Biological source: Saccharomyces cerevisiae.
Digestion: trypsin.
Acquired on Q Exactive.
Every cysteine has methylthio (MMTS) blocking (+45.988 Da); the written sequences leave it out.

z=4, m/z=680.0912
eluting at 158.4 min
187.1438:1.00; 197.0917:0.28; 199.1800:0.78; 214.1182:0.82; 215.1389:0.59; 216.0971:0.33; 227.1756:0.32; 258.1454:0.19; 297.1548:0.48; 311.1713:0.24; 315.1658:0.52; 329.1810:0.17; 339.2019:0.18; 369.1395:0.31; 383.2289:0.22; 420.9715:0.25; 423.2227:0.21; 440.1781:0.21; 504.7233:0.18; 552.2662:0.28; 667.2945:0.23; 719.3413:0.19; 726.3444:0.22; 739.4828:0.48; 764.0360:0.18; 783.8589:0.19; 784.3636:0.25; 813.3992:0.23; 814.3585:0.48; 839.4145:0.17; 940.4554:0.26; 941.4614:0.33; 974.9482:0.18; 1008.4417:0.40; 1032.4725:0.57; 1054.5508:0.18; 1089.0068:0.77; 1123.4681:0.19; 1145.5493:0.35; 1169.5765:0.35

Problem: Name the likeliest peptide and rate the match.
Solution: VNTLILDEADRLLQDGHFDEFEK (confident, 99%)

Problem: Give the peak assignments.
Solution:
187.1438 → int(TL-28)
197.0917 → b2-17
199.1800 → int(LI-28)
214.1182 → b2
215.1389 → int(TL)
216.0971 → int(NT)
227.1756 → int(LI)
258.1454 → y2-18
297.1548 → b3-18
311.1713 → int(NTL-18)
315.1658 → b3
329.1810 → int(NTL)
423.2227 → y3
504.7233 → y8^2
552.2662 → y4
667.2945 → y5
726.3444 → y18^3
764.0360 → y19^3
814.3585 → y6
974.9482 → y16^2
1008.4417 → y8
1032.4725 → y17^2
1089.0068 → y18^2
1123.4681 → y9
1145.5493 → y19^2

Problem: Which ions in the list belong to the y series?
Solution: y3, y4, y5, y6, y8, y9, y16, y17, y18 and y19.

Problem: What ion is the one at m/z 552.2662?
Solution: m/z 552.2662 corresponds to y4, i.e. the last 4 residues (EFEK), charge 1+.

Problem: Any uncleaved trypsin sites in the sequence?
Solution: Missed sites: 1, after R11.

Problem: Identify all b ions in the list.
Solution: b2 and b3.